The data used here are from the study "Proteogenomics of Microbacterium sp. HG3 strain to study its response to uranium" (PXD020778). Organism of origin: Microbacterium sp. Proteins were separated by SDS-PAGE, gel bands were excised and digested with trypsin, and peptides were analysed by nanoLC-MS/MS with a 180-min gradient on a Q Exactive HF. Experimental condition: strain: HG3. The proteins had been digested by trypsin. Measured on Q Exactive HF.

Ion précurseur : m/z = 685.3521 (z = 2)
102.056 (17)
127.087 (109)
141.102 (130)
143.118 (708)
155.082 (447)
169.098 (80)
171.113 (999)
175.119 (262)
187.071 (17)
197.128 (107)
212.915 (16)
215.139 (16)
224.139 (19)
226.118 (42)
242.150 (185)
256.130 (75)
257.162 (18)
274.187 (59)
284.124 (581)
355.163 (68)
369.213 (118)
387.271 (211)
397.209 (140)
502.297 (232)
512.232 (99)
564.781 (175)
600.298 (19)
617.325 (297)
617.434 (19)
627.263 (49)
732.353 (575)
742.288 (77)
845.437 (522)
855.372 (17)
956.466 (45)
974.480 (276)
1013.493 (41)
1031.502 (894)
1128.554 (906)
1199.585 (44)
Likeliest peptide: GLAPGEIDDDIVR
Assignment confidence: 0.99
Not ruled out: none found
Modified residues: none | Elemental formula: C58H96N16O22 | Intensity explained: 95% | Backbone bonds with an ion: 11 of 12 | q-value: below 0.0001
Ion assignments: 175.119 y1; 274.187 y2; 387.271 y3; 502.297 y4; 617.325 y5; 732.353 y6; 845.437 y7; 974.480 y8; 1031.502 y9; 1128.554 y10; 564.781 y10++; 1199.585 y11; 600.298 y11++; 171.113 b2; 242.150 b3; 257.162 y2-NH3; 956.466 y8-H2O; 1013.493 y9-H2O; 224.139 b3-H2O; 143.118 a2; 127.087 int PG-CO; 141.102 int AP-CO; 155.082 int PG; 169.098 int AP; 187.071 int GE; 226.118 int APG; 284.124 int PGE; 355.163 int APGE; 397.209 int PGEI; 512.232 int PGEID; 627.263 int PGEIDD; 102.056 Imm-E